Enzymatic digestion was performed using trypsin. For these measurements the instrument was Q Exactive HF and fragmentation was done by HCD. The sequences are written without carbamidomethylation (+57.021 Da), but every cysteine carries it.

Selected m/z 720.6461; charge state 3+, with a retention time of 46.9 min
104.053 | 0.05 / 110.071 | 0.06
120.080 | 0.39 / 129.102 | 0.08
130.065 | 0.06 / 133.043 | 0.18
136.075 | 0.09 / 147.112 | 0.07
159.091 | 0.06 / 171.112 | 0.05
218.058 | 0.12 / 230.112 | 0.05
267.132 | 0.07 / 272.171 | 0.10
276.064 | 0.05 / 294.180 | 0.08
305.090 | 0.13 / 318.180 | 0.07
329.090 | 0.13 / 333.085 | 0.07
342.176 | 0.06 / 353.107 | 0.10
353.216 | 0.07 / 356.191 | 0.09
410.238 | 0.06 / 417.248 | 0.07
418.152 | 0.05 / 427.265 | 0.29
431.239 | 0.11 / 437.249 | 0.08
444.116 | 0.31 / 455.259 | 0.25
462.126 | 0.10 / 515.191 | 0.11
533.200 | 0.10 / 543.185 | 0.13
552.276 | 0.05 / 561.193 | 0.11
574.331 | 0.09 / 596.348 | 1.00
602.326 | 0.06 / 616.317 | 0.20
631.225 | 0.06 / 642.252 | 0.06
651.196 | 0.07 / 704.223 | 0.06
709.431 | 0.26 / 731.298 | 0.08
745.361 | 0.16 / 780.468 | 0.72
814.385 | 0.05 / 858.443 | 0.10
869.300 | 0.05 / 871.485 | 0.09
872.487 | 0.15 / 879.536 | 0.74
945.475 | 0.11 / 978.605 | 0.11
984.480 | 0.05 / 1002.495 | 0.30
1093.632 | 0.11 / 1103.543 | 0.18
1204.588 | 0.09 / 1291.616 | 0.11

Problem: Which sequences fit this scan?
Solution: CGSCWAFSTTGSLEGQHFK (confidence 0.99)

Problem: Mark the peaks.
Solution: 147.11: y1, 294.18: y2, 431.24: y3, 616.32: y5, 745.36: y6, 858.44: y7, 945.48: y8, 1002.50: y9, 1103.54: y10, 552.28: y10 2+, 1204.59: y11, 1291.62: y12, 218.06: b2, 305.09: b3, 651.20: b5, 869.30: b7, 129.10: y1-H2O, 984.48: y9-H2O, 704.22: b6-H2O, 133.04: a1, 418.15: int(CWA), 110.07: Imm-H, 120.08: Imm-F, 159.09: Imm-W

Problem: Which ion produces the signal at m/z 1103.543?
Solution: The peak at m/z 1103.543 is assigned to y10, which represents the last 10 residues (TGSLEGQHFK), charge 1+.

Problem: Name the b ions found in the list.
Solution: b2, b3, b5 and b7.

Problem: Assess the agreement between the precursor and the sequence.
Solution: A theoretical m/z of 720.6473 puts the error at -1.7 ppm.

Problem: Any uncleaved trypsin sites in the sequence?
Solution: None were missed.